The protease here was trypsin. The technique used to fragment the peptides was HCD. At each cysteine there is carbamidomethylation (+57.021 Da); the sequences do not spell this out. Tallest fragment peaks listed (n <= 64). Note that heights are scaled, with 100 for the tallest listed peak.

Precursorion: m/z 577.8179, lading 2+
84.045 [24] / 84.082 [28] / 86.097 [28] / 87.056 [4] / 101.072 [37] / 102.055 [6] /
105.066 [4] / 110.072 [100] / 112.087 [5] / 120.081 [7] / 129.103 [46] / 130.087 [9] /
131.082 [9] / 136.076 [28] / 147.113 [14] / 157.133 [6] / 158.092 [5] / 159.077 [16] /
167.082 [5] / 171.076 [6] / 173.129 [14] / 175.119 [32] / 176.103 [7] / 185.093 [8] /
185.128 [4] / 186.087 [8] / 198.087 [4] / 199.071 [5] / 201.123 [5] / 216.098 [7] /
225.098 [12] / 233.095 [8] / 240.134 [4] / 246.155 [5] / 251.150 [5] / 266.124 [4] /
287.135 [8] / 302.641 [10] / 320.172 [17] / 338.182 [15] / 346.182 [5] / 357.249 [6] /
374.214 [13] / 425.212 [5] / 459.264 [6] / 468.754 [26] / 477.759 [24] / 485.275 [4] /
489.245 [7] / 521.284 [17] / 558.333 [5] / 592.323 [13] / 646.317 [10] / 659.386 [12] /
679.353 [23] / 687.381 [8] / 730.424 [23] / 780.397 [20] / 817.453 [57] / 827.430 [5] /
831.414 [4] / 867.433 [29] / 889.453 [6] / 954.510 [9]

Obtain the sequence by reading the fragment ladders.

Since the precursor at m/z 577.8179 has charge 2+, its neutral mass is 1153.621 Da.

y ladder from the C-terminus, baseline water + proton = 19.018:
y1 175.119: +156.101 = R
y3 346.182: +171.063 = possibly G + N (order not shown)
y4 459.264: +113.082 = L/I
y5 558.333: +99.069 = V
y6 659.386: +101.053 = T
y7 730.424: +71.038 = A
y8 817.453: +87.029 = S
y9 954.510: +137.057 = H
Gap between the last y ion and the whole peptide (MH+): 200.12 = possibly L/I + S, or T + V (order not shown)

b ions, from the N-terminus, starting at a proton (1.007):
b2 201.123: +200.116 = possibly L/I + S, or T + V (order not shown)
b3 338.182: +137.059 = H
b4 425.212: +87.030 = S

Partial sequence: <gap 200.116>HSATVL<gap 171.063>R. Leu and Ile weigh the same, so both are written L.

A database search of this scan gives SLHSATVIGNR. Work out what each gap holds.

200.116 = SL (calculated 200.116)
171.063 = GN (calculated 171.064)
The peptide's calculated mass is 1153.620 Da.

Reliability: 99%
Marked peaks: 86.097 = imm L/I, 87.056 = imm N, 110.072 = imm H, 112.087 = imm R-NH3, 131.082 = int. SA-CO, 158.092 = y1-NH3, 159.077 = int. SA, 173.129 = a2, 175.119 = y1, 201.123 = b2, 225.098 = int. HS, 251.150 = int. LH, 320.172 = b3-H2O, 338.182 = b3, 346.182 = y3, 425.212 = b4, 459.264 = y4, 468.754 = y9-H2O^2, 477.759 = y9^2, 558.333 = y5, 659.386 = y6, 730.424 = y7, 817.453 = y8, 954.510 = y9